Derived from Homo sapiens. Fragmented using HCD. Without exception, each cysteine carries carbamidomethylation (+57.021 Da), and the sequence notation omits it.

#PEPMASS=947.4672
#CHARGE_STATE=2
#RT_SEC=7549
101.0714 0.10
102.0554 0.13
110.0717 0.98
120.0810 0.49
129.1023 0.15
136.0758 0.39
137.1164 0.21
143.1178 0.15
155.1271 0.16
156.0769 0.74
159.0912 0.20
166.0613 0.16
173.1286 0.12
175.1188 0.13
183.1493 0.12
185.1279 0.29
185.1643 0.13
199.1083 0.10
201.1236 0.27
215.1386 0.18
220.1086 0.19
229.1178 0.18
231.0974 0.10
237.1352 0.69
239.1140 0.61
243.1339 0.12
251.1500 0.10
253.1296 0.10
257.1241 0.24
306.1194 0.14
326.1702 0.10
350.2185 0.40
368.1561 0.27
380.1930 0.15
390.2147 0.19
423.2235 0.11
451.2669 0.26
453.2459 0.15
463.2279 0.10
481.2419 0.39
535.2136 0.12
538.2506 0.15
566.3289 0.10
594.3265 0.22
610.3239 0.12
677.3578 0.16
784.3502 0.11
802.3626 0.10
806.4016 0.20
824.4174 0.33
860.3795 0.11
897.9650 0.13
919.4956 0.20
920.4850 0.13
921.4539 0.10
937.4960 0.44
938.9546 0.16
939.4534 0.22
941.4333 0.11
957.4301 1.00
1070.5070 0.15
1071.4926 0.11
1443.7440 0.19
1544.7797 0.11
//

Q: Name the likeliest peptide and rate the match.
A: {"HTEILTELPPLDDYTH": "99%"}

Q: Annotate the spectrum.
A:
102.06 → imm. E
110.07 → imm. H
136.08 → imm. Y
156.08 → y1
201.12 → LD-CO internal
215.14 → LT internal
229.12 → LD internal
231.10 → TE internal
239.11 → b2
243.13 → EI internal
257.12 → y2
326.17 → PLD internal
368.16 → b3
423.22 → PPLD internal
453.25 → a4
463.23 → b4-H2O
481.24 → b4
535.21 → y4
538.25 → PPLDD internal
566.33 → a5
594.33 → b5
677.36 → b6-H2O
806.40 → b7-H2O
824.42 → b7
860.38 → y7
919.50 → b8-H2O
937.50 → b8
938.95 → parent-NH3^2
939.45 → parent-NH3^2 iso1
957.43 → y8
1070.51 → y9

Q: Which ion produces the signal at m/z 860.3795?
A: The identity of the m/z 860.3795 peak is y7: the last 7 residues (PLDDYTH), charge 1+.